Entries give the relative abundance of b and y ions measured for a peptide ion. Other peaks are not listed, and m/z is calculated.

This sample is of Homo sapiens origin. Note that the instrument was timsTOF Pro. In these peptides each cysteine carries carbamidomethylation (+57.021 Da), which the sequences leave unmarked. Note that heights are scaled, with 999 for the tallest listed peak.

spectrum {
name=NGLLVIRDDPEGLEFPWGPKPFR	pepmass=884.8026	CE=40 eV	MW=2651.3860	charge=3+
m/z | Height | assignment
1668.859 | 542 | b15
1430.758 | 395 | y12
1392.748 | 518 | b13
1279.664 | 271 | b12
1260.652 | 358 | y10
1241.168 | 703 | y21^2
1222.643 | 444 | b11
1184.626 | 839 | y20^2
1131.610 | 419 | y9
1128.084 | 469 | y19^2
1078.550 | 888 | y18^2
1053.536 | 542 | b19^2
1022.008 | 617 | y17^2
996.547 | 469 | b9
984.541 | 851 | y8
943.957 | 506 | y16^2
887.489 | 481 | y7
886.444 | 136 | y15^2
883.460 | 617 | b16^2
881.520 | 123 | b8
828.930 | 284 | y14^2
766.493 | 148 | b7
761.399 | 691 | b14^2
715.883 | 579 | y12^2
701.409 | 876 | y6
696.878 | 123 | b13^2
644.388 | 592 | y5
640.336 | 530 | b12^2
630.830 | 900 | y10^2
611.825 | 654 | b11^2
566.309 | 679 | y9^2
547.335 | 358 | y4
497.308 | 358 | b5
492.774 | 715 | y8^2
444.248 | 358 | y7^2
419.240 | 999 | y3
398.240 | 493 | b4
351.208 | 555 | y6^2
322.187 | 444 | y2
285.156 | 740 | b3
}

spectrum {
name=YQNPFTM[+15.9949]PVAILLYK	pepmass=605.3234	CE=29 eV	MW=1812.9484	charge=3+
m/z | Height | assignment
1278.619 | 561 | b11
825.950 | 999 | y14^2
650.293 | 972 | b5
582.839 | 137 | y10^2
536.344 | 150 | y4
423.260 | 452 | y3
310.176 | 903 | y2
}

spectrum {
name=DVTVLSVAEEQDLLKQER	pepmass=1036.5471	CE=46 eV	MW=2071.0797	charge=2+
m/z | Height | assignment
1640.874 | 268 | b15
1544.792 | 134 | y13
1457.759 | 475 | y12
1358.691 | 256 | y11
1287.654 | 134 | y10
1158.611 | 999 | y9
914.483 | 512 | b9
901.510 | 122 | y7
786.483 | 146 | y6
785.440 | 865 | b8
714.403 | 171 | b7
673.399 | 414 | y5
615.335 | 634 | b6
560.315 | 621 | y4
528.303 | 292 | b5
432.220 | 779 | y3
415.219 | 816 | b4
316.150 | 804 | b3
215.103 | 244 | b2
}

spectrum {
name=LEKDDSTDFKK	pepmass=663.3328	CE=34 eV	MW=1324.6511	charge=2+
m/z | Height | assignment
1212.574 | 666 | y10
1083.532 | 826 | y9
1051.458 | 493 | b9
955.437 | 733 | y8
904.389 | 173 | b8
840.410 | 613 | y7
789.362 | 293 | b7
725.383 | 813 | y6
688.315 | 413 | b6
638.351 | 599 | y5
601.283 | 599 | b5
537.303 | 146 | y4
486.256 | 666 | b4
422.276 | 266 | y3
371.229 | 320 | b3
275.208 | 999 | y2
243.134 | 519 | b2
}

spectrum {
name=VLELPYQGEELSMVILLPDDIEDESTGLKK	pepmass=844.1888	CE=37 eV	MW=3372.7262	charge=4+
m/z | Height | assignment
1446.696 | 271 | y13
1358.684 | 287 | b12
1234.616 | 159 | y11
1158.568 | 133 | b10
1119.589 | 133 | y10
1052.048 | 184 | y19^2
1029.525 | 56 | b9
1008.532 | 266 | y18^2
1006.505 | 277 | y9
943.012 | 225 | y17^2
900.483 | 113 | b8
893.478 | 451 | y16^2
843.461 | 51 | b7
836.936 | 405 | y15^2
780.394 | 466 | y14^2
762.436 | 251 | y7
723.852 | 604 | y13^2
715.403 | 266 | b6
617.812 | 251 | y11^2
552.339 | 246 | b5
455.286 | 251 | b4
445.313 | 251 | y4
342.202 | 999 | b3
213.160 | 67 | b2
}

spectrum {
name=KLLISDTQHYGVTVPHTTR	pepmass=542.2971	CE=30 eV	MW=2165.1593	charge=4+
m/z | Height | assignment
1199.642 | 205 | b10
1130.595 | 237 | y10
967.532 | 180 | y9
962.997 | 106 | y17^2
910.510 | 82 | y8
906.455 | 197 | y16^2
849.913 | 106 | y15^2
811.442 | 663 | y7
771.461 | 369 | b7
748.884 | 172 | y13^2
728.893 | 401 | b13^2
710.394 | 393 | y6
678.370 | 328 | b12^2
670.413 | 237 | b6
634.331 | 98 | y11^2
628.835 | 385 | b11^2
611.326 | 999 | y5
600.325 | 90 | b10^2
514.273 | 843 | y4
468.354 | 90 | b4
377.214 | 753 | y3
355.270 | 369 | b3
306.167 | 442 | y5^2
276.167 | 237 | y2
}

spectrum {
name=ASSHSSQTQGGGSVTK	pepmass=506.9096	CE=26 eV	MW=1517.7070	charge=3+
m/z | Height | assignment
834.432 | 90 | y9
786.338 | 166 | b8
733.384 | 206 | y8
685.290 | 156 | b7
637.310 | 94 | y13^2
605.325 | 999 | y7
557.231 | 261 | b6
548.304 | 282 | y6
491.282 | 98 | y5
470.199 | 156 | b5
457.702 | 98 | b9^2
434.261 | 87 | y4
393.672 | 221 | b8^2
383.167 | 127 | b4
347.229 | 134 | y3
248.160 | 232 | y2
}

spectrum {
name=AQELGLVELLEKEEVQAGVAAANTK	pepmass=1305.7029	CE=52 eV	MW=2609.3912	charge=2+
m/z | Height | assignment
953.530 | 204 | b9
930.500 | 980 | y10
731.405 | 426 | y8
674.383 | 444 | y7
612.335 | 999 | b6
575.315 | 370 | y6
499.251 | 462 | b5
}